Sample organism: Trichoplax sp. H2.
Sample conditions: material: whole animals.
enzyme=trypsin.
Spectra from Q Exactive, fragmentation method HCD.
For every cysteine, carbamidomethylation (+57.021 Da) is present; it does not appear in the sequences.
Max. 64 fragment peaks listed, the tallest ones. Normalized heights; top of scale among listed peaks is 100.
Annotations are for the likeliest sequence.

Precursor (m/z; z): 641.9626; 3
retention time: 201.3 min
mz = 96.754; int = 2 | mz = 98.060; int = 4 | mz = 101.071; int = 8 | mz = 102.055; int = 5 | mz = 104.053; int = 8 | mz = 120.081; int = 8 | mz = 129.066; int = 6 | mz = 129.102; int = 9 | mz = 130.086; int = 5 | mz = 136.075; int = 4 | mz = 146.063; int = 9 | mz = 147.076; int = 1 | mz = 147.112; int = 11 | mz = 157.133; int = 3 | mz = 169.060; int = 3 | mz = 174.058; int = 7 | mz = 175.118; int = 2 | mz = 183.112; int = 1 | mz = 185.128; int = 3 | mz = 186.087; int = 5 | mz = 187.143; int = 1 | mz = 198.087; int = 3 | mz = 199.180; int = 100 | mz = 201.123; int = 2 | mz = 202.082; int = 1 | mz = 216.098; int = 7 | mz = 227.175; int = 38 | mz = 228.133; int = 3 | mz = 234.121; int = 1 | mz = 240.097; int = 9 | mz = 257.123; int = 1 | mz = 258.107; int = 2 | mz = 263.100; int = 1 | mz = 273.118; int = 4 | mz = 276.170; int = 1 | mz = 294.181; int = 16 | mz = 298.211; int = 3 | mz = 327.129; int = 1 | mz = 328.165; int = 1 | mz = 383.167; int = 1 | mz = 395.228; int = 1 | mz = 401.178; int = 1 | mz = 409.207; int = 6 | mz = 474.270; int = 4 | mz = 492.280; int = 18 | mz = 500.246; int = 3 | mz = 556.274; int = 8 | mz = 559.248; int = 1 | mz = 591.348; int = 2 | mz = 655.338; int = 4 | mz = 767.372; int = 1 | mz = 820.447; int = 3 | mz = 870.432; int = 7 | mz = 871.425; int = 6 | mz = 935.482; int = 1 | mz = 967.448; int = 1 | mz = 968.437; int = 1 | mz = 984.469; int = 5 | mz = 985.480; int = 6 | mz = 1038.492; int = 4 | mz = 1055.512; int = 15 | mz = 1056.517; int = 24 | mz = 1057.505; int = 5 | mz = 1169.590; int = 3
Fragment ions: [(147.11, "y1"), (294.18, "y2"), (395.23, "y3"), (492.28, "y4"), (591.35, "y5"), (820.45, "y7"), (935.48, "y8"), (174.06, "b1"), (129.10, "y1-H2O"), (130.09, "y1-NH3"), (276.17, "y2-H2O"), (474.27, "y4-H2O"), (146.06, "a1"), (101.07, "Imm-Q"), (102.06, "Imm-E"), (104.05, "Imm-M"), (120.08, "Imm-F")]
Best candidate: [+42.0106]-MEQSSQQQDTQVPTFK, 0.99
Mods: acetylation on the N-terminus
Calculated monoisotopic mass: 1922.8680 Da
Precursor mass error: -1.1 ppm
Bond coverage: 8 of 15
Protein: GTP-binding nuclear protein (TRIADDRAFT_50649, B3S4L7)
Protein positions: 1-16
Measured neutral mass: 1922.866 Da